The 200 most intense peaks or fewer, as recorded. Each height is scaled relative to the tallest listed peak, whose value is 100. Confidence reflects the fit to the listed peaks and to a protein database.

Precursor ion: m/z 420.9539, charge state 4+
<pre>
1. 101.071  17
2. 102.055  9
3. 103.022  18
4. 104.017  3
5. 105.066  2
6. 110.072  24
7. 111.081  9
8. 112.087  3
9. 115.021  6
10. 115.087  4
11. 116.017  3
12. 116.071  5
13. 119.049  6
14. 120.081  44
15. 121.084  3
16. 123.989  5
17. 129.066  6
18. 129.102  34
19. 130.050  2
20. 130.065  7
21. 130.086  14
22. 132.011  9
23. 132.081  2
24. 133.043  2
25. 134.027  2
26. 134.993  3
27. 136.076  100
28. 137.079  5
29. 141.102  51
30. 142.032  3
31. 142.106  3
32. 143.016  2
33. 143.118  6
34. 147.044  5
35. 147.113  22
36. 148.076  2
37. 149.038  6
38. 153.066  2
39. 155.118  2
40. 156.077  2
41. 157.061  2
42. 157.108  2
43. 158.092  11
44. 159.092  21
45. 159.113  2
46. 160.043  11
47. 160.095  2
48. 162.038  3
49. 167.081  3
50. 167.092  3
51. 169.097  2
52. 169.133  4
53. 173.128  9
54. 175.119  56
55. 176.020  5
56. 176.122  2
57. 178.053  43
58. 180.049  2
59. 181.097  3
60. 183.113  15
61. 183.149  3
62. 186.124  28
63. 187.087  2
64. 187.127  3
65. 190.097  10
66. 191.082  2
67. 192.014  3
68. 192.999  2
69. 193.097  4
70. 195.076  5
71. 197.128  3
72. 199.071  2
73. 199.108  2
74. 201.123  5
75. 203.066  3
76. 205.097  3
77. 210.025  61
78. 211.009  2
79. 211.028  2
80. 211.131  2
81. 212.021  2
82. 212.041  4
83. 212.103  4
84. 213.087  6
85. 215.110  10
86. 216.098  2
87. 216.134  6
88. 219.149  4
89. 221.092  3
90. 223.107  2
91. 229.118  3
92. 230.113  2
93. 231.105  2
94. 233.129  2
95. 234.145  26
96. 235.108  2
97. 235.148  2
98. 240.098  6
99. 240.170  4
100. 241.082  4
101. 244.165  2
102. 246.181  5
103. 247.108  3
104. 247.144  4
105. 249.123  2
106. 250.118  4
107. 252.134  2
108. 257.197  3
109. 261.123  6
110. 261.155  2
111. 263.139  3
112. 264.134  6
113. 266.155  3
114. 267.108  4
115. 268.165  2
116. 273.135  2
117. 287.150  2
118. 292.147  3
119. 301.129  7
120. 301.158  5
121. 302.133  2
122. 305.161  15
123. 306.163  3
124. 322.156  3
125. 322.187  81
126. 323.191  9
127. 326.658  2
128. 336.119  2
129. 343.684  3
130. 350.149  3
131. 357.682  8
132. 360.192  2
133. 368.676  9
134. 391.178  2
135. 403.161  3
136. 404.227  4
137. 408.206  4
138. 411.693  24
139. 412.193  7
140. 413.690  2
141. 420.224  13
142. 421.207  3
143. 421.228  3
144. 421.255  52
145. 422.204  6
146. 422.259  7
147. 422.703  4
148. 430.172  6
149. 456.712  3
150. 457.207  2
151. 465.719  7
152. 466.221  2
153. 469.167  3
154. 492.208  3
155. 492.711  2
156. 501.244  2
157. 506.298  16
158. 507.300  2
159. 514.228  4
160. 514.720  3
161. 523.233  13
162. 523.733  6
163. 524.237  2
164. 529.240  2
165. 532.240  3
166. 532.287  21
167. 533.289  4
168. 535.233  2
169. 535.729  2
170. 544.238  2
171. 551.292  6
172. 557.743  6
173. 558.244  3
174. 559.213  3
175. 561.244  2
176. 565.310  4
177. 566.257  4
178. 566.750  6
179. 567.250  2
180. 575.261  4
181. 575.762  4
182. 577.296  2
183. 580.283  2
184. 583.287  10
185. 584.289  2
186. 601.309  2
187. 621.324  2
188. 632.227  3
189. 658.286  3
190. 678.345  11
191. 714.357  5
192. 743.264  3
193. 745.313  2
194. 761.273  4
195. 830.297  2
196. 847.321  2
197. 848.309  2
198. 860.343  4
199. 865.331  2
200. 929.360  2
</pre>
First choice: (cam)-KVEYHESDSQVFR (confidence 60%); alternatively KVEYH(cam)ESDSQVFR (confidence 20%)
The site of the modification is ambiguous.
Measured neutral mass: 1679.786 Da
What each peak is under the best match: imm Q 101.071, imm E 102.055, imm H 110.072, imm R-NH3 112.087, imm F 120.081, imm F iso1 121.084, imm Y 136.076, imm Y iso1 137.079, y(1)-H2O 157.108, y(1)-NH3 158.092, y(1) 175.119, y(1) iso1 176.122, b(1) 186.124, b(1) iso1 187.127, b(3)-NH3++ 199.108, y(3)++ 211.131, a(2) 257.197, b(2)-NH3 268.165, y(2)-NH3 305.161, y(2)-NH3 iso1 306.163, y(2) 322.187, y(2) iso1 323.191, b(5)++ 357.682, y(3)-NH3 404.227, b(6)-NH3++ 413.690, int(EYH) 430.172, b(7)-H2O++ 456.712, b(7)-NH3++ 457.207, b(7)++ 465.719, b(7)++ iso1 466.221, int(HESD) 469.167, b(8)-H2O++ 514.228, b(8)-NH3++ 514.720, b(8)++ 523.233, b(8)++ iso1 523.733, b(8)++ iso2 524.237, int(VEYH) 529.240, y(4)-NH3 532.287, y(4)-NH3 iso1 533.289, b(9)-H2O++ 557.743, b(9)-H2O++ iso1 558.244, int(EYHE) 559.213, b(9)++ 566.750, b(9)++ iso1 567.250, b(4) 577.296, b(5) 714.357

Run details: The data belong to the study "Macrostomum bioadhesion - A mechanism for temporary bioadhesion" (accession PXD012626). Source species: Macrostomum lignano. The sample: strain: DV1; material: adhesive footprints. Proteins were subjected to digestion with trypsin. MS2 spectra: HCD, acquired on Q Exactive.